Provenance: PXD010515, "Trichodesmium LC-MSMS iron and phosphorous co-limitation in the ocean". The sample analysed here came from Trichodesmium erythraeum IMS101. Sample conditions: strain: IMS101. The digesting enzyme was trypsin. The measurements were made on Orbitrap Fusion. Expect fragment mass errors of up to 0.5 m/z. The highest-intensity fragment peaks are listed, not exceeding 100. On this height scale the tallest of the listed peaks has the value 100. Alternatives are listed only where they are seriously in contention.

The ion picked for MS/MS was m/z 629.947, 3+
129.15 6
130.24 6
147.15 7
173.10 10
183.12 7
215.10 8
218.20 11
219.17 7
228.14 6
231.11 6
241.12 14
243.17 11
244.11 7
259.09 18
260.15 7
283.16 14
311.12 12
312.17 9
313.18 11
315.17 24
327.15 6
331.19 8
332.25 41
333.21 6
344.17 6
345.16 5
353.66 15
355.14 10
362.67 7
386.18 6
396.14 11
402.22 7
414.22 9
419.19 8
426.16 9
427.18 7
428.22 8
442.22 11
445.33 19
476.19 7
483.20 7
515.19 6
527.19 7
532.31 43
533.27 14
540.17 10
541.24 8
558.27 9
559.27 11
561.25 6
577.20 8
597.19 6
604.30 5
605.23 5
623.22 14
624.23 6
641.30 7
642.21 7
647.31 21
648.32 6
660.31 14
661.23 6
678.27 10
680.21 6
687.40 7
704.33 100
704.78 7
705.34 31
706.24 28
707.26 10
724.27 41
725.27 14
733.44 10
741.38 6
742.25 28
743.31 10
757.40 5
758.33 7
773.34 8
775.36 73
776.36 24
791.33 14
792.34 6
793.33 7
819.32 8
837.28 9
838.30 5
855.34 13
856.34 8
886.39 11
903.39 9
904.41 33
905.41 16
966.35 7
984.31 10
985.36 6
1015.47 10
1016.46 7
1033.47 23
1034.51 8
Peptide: M(ox)YN(deam)GGTTLEEAGDSINAK (confidence 95%)
Modified residues: oxidation on M1 and deamidation on N3; Monoisotopic mass: 1886.8204 Da; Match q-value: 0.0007; Taxon: Trichodesmium erythraeum; Stretches of unproven order: M1-Y2
Assignments: 147.15 y1; 218.20 y2; 332.25 y3; 445.33 y4; 532.31 y5; 647.31 y6; 704.33 y7; 775.36 y8; 904.41 y9; 1033.47 y10; 311.12 b2; 426.16 b3; 483.20 b4; 540.17 b5; 641.30 b6; 742.25 b7; 855.34 b8; 984.31 b9; 315.17 y3-NH3; 757.40 y8-H2O; 758.33 y8-NH3; 886.39 y9-H2O; 1015.47 y10-H2O; 623.22 b6-H2O; 724.27 b7-H2O; 837.28 b8-H2O; 966.35 b9-H2O; 283.16 a2; 533.27 y5 13C; 648.32 y6 13C; 743.31 b7 13C; 776.36 y8 13C; 856.34 b8 13C; 905.41 y9 13C; 985.36 b9 13C; 1034.51 y10 13C